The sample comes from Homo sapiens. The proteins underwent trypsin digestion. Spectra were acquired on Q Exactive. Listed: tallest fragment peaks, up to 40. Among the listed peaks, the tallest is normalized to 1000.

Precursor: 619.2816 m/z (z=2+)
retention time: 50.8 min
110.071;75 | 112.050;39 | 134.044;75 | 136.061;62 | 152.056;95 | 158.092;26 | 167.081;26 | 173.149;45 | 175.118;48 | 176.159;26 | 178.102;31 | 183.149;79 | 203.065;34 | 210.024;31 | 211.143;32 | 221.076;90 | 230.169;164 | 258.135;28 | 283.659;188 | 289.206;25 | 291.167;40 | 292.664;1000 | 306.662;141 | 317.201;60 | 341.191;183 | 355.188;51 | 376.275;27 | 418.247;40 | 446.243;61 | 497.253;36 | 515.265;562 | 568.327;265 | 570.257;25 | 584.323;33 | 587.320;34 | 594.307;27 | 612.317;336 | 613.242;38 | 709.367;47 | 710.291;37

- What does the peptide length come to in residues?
  Its length is 9 residues.

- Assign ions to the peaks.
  [(134.044, "y1"), (221.076, "y2"), (317.201, "b1"), (446.243, "b2"), (613.242, "b3"), (710.291, "b4"), (203.065, "y2-18"), (515.265, "b3-98"), (612.317, "b4-98"), (709.367, "b5-98"), (289.206, "a1"), (418.247, "a2"), (230.169, "tag ion")]

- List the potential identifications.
  [+229.1629]-SES[+79.9663]PPPLSD (99%)

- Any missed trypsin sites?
  No missed sites.